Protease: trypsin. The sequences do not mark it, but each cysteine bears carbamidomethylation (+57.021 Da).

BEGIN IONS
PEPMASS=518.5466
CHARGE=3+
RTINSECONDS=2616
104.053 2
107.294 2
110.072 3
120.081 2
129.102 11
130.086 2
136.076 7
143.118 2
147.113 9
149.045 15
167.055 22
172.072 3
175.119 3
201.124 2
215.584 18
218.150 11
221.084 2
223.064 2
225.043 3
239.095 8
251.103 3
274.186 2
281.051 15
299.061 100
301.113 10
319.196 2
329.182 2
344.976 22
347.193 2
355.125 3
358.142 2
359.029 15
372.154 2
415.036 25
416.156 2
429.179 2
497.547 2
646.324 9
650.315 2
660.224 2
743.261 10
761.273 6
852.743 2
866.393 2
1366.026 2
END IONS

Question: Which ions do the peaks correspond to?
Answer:
147.113 y1
218.150 y2
646.324 y6
416.156 b3
660.224 b5
761.273 b6
129.102 y1-H2O
130.086 y1-NH3
201.124 y2-NH3
743.261 b6-H2O
251.103 a2
104.053 immonium M
110.072 immonium H
136.076 immonium Y

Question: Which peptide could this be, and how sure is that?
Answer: DYHDETM[Oxidation]PMEAAK - highly likely

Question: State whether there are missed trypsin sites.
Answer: There are none.